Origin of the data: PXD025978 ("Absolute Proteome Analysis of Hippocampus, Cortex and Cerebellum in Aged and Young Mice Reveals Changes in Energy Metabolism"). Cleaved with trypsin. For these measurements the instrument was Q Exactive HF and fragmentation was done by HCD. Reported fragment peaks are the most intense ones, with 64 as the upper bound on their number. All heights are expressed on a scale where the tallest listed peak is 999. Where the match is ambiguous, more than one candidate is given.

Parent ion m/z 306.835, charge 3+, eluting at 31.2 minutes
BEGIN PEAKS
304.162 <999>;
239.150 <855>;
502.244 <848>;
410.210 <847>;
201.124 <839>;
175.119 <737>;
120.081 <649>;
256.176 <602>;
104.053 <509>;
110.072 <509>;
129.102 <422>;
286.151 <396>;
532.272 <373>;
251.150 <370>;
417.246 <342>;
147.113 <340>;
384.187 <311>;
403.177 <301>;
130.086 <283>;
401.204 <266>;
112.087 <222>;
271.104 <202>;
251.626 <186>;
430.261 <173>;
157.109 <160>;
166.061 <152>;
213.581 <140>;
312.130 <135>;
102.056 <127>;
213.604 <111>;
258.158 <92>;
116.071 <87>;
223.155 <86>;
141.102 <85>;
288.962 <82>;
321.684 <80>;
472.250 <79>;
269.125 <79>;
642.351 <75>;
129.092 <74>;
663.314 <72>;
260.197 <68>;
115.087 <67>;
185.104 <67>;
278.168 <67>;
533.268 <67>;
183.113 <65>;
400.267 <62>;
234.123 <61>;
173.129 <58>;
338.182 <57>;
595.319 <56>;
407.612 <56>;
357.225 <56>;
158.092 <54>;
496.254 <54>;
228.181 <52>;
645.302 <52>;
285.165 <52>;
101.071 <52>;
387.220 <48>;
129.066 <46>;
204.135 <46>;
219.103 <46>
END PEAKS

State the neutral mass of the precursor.
By the relation M = (m/z − 1.00728) × 3, M is 917.483 Da.

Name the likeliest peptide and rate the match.
1. VRMDLER | 0.90

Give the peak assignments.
{"y1": 175.12, "y2": 304.16, "y3": 417.25, "y4": 532.27, "y5": 663.31, "y6++": 410.21, "b2": 256.18, "b3": 387.22, "b4": 502.24, "b4++": 251.63, "y1-H2O": 157.11, "y1-NH3": 158.09, "y2-H2O": 286.15, "y5-H2O": 645.30, "y6-H2O++": 401.20, "b2-NH3": 239.15, "b2-NH3++": 120.08, "a2": 228.18, "internal RMD": 403.18, "Imm-E": 102.06, "Imm-M": 104.05, "Imm-R-NH3": 112.09}